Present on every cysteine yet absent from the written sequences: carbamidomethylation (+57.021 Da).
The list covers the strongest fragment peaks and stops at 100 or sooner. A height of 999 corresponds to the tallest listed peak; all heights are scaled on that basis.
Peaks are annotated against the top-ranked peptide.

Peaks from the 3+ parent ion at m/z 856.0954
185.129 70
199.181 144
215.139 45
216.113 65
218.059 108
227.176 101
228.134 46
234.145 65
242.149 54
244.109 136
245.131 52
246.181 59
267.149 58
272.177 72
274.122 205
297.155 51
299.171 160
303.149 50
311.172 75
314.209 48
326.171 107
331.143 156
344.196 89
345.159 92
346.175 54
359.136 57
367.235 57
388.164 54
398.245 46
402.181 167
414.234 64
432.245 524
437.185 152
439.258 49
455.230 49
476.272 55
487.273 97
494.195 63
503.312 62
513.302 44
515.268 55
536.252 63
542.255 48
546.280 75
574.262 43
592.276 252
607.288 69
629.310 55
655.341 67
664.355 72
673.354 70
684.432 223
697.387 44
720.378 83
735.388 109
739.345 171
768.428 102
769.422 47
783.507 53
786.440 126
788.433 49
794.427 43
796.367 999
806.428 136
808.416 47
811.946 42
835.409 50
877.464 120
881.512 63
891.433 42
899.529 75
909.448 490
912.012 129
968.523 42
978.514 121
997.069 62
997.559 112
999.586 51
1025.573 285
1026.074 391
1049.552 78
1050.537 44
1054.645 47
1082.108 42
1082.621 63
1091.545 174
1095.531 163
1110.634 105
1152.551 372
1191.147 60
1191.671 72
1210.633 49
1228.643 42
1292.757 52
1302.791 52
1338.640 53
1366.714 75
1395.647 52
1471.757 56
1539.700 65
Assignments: 234.145 y2 +SK, 432.245 y4 +PT, 592.276 y5 +C, 739.345 y6 +F, 796.367 y7 +G, 909.448 y8 +L, 455.230 y8 2+, 1095.531 y9 +W, 1152.551 y10 +G, 1338.640 y11 +W, 1395.647 y12 +G, 1539.700 y14 +GS, 227.176 b2 +LL, 314.209 b3 +S, 513.302 b5 +AQ, 786.440 b8 +TTA, 899.529 b9 +I, 1228.643 b13, 1471.757 b15 +WG, 414.234 y4-H2O, 574.262 y5-H2O, 891.433 y8-H2O, 367.235 b4-H2O, 697.387 b7-H2O, 768.428 b8-H2O, 881.512 b9-H2O, 1210.633 b13-H2O, 199.181 a2, 185.129 AI internal, 216.113 GW-CO internal, 242.149 IQ internal, 244.109 GW internal, 299.171 IQG internal, 331.143 SGW internal, 359.136 CPT internal, 388.164 GSGW internal
Putative peptide: LLSAQTTAIQGSGWGWLGFCPTSK
Confidence: 99%
Other possibilities: n/a
Chemical formula: C116H176N30O34S; Calculated mass: 2565.2686 Da; Cleavages seen: 16 of 23; Species: Psylliodes chrysocephalus; Neutral mass: 2565.264 Da

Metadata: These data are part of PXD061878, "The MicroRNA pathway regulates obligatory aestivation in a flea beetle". Material from Psylliodes chrysocephalus was analysed. Sample details: material: whole body, adult females (pool of 4). The enzyme used for digestion was trypsin. MS instrument: Q Exactive | fragmentation: HCD.